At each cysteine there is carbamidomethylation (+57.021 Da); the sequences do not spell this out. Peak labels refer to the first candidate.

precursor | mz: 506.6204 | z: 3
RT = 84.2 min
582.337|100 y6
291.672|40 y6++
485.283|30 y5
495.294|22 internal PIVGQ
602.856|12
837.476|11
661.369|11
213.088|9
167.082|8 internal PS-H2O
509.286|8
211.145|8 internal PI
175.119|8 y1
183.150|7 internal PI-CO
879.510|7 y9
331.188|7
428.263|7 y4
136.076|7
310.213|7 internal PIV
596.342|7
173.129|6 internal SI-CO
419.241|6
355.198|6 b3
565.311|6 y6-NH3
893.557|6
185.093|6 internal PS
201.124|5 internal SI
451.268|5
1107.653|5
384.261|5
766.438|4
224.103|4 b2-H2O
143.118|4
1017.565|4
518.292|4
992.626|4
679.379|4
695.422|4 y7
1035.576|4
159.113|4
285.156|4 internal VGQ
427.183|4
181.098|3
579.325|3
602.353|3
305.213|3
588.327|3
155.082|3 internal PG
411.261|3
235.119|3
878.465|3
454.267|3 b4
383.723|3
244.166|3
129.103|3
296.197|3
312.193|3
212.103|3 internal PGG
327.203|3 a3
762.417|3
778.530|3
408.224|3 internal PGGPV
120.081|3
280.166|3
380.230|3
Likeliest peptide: [Carbamyl]-TPIVGQPSIPGGPVR (high, 90%)
PTMs: carbamylation on the N-terminus | Elemental formula: C67H112N20O20 | Calculated monoisotopic mass: 1516.8362 Da | Precursor error: +2.1 ppm | Cleavages seen: 8 of 14 | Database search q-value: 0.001 | Taxon: Bos taurus | Neutral mass: 1516.839 Da | Residues the ladder does not order: T1-I3, G5-Q6, P7-S8, G12-V14

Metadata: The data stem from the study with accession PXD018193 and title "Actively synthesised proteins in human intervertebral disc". The origin of the sample is Homo sapiens. Recorded for this sample: material: nucleus pulposus; clinical group: adolescent idiopathic scoliosis (young, non-degenerated); treatment: ex vivo explant culture with heavy arginine and lysine in hypoxia (1% oxygen); time: 7 days; medium: arginine- and lysine-free alpha-MEM with 10% dialysed FBS, Arg6 and Lys4. Protease: trypsin. Peptides were fragmented with HCD and the spectra were recorded on Orbitrap Fusion Lumos.